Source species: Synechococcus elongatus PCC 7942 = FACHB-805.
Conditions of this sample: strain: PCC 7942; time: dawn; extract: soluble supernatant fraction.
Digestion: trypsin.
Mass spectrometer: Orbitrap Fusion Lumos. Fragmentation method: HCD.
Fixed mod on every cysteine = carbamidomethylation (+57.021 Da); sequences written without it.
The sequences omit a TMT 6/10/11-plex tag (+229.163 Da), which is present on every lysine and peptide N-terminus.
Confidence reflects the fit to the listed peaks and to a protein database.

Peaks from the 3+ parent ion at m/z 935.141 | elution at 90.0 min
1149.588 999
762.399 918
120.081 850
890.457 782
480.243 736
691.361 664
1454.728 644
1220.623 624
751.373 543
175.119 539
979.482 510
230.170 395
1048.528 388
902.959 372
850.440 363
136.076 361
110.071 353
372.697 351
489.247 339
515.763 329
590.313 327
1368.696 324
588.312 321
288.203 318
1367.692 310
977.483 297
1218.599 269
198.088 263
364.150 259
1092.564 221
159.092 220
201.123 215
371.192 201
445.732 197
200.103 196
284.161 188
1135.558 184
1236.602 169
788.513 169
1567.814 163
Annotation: 175.119 (y1 +R); 288.203 (y2 +L); 588.312 (y5 +GNE); 751.373 (y6 +Y); 850.440 (y7 +V); 979.482 (y8 +E); 1092.564 (y9 +L); 1149.588 (y10 +G); 1220.623 (y11 +A); 1367.692 (y12 +F); 1454.728 (y13 +S); 1567.814 (y14 +L); 590.313 (b3 +SSW); 691.361 (b4 +T); 762.399 (b5 +A); 890.457 (b6 +Q); 977.483 (b7 +S); 1048.528 (b8 +A); 1135.558 (b9 +S); 1236.602 (b10 +T); 1218.599 (b10-H2O); 200.103 (int(AQ)); 201.123 (int(LS)); 371.192 (int(AGLE)); 120.081 (immonium F); 136.076 (immonium Y); 159.092 (immonium W); 230.170 (intact tag); 1368.696 (y12 M+1)
Top candidate: SSWTAQSASTLSFAGLEVYGNELR, probability 0.99
PTMs: only the fixed ones | Elemental formula: C121[13C]4H192N31[15N]O41 | Matched intensity: 78% | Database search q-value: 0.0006 | Source protein: acid phosphatase (Synpcc7942_0787, Q31Q50) | Position in protein: 251-274 | Observed mass: 2802.401 Da | Residues whose order the peaks leave open: S1-W3, G20-E22